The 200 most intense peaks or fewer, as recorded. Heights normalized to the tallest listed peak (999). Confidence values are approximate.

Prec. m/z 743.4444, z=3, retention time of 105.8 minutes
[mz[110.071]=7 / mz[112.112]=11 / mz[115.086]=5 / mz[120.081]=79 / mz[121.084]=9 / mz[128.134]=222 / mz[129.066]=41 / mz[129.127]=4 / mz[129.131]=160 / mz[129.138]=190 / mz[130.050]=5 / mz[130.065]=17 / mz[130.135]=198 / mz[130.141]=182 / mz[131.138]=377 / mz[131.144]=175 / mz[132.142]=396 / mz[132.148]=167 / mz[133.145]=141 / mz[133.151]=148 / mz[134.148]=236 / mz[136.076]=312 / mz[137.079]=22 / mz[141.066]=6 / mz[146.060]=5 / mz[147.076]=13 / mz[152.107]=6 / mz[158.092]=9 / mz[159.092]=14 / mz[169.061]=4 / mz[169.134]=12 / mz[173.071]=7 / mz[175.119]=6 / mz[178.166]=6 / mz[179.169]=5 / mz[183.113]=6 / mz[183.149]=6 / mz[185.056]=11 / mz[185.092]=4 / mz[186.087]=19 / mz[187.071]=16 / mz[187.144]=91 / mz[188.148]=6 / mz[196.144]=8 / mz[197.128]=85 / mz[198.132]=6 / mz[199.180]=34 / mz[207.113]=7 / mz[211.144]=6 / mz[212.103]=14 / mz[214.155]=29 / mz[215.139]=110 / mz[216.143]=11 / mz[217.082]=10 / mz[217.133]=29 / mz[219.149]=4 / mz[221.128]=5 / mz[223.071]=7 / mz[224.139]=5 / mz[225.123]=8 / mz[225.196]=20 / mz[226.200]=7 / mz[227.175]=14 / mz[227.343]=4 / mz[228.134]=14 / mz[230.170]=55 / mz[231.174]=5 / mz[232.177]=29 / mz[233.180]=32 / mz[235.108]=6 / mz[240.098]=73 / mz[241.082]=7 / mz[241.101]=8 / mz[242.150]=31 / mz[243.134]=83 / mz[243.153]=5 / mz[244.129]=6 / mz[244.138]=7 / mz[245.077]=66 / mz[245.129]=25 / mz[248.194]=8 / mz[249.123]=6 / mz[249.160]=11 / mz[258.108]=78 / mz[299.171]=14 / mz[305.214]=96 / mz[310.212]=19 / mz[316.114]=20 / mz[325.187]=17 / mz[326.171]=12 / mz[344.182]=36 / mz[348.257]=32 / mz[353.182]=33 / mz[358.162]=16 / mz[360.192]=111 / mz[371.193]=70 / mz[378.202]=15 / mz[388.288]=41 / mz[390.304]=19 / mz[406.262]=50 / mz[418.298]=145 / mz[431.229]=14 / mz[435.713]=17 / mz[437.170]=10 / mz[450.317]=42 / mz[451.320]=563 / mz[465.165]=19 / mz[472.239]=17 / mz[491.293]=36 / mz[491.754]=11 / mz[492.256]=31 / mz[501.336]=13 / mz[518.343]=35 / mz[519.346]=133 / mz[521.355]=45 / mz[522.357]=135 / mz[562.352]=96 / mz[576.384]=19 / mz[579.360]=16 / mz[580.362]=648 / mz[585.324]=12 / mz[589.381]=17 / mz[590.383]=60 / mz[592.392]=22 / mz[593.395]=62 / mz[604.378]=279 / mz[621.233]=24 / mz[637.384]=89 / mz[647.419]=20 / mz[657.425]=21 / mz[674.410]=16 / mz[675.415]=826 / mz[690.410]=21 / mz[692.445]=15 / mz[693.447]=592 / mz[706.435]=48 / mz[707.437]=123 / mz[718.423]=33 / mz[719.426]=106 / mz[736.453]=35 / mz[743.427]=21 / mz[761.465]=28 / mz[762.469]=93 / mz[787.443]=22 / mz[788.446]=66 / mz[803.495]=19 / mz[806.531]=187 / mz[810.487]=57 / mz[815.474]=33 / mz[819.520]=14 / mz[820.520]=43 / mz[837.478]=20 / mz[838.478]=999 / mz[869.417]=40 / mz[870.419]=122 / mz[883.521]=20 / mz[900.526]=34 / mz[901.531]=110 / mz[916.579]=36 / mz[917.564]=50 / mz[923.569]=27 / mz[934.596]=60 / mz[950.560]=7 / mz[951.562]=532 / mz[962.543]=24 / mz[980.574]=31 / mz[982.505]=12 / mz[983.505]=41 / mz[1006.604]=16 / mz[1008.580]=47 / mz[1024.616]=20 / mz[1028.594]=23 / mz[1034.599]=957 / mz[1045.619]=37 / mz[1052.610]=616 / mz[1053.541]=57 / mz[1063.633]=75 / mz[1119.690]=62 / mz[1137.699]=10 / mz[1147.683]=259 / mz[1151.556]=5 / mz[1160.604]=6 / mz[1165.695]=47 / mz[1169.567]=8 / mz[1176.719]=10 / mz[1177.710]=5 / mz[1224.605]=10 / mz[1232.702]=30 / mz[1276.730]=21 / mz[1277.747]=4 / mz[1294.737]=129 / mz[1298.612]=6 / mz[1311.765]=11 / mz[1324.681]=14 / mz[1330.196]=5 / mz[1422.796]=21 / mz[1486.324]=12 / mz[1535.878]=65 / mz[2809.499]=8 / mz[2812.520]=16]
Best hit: [+304.2071]-LWAYLTIEQLLEK[+304.2071]
Confidence in the match: 99%
PTMs: a TMTpro tag on the N-terminus and a TMTpro tag on K13
Matched intensity: 78%
Bond coverage: 12 of 12
Precursor neutral mass: 2227.311 Da
Fragment annotation:
128.134 → tag reporter
129.127 → tag reporter
129.131 → tag reporter
129.138 → tag reporter
130.135 → tag reporter
130.141 → tag reporter
131.138 → tag reporter
131.144 → tag reporter
132.142 → tag reporter
132.148 → tag reporter
133.145 → tag reporter
133.151 → tag reporter
134.148 → tag reporter
136.076 → immonium Y
137.079 → immonium Y isotope
159.092 → immonium W
187.144 → internal LT-CO
188.148 → internal LT-CO isotope
197.128 → internal LT-H2O
198.132 → internal LT-H2O isotope
199.180 → internal LL-CO
207.113 → internal AY-CO
214.155 → internal QL-CO
215.139 → internal LT
216.143 → internal LT isotope
225.123 → internal IE-H2O
227.175 → internal LL
235.108 → internal AY
240.098 → internal EQ-H2O
241.101 → internal EQ-H2O isotope
242.150 → internal QL
243.134 → internal IE
243.153 → internal QL isotope
244.138 → internal IE isotope
258.108 → internal EQ
305.214 → whole tag
326.171 → internal TIE-H2O
344.182 → internal TIE
353.182 → internal IEQ-H2O
360.192 → internal YLT-H2O
371.193 → internal IEQ
378.202 → internal YLT
390.304 → a1
418.298 → b1
451.320 → y1
472.239 → internal TIEQ
562.352 → y2-H2O
576.384 → a2
580.362 → y2
604.378 → b2
647.419 → a3
675.415 → b3
693.447 → y3
806.531 → y4
810.487 → a4
838.478 → b4
916.579 → y5-H2O
917.564 → y5-NH3
923.569 → a5
934.596 → y5
951.562 → b5
1024.616 → a6
1034.599 → b6-H2O
1045.619 → y6-H2O
1052.610 → b6
1063.633 → y6
1137.699 → a7
1147.683 → b7-H2O
1165.695 → b7
1176.719 → y7
1276.730 → b8-H2O
1294.737 → b8
1422.796 → b9
1535.878 → b10

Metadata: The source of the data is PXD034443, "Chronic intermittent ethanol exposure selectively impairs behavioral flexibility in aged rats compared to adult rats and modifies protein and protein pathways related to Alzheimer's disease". Species: Rattus norvegicus. Sample details: material: hippocampus; time: aged (70 weeks old at start); tmt mix: ethanol gavage and water gavage rats; fraction: 23. Proteins were subjected to digestion with trypsin. Acquisition was done on Q Exactive HF.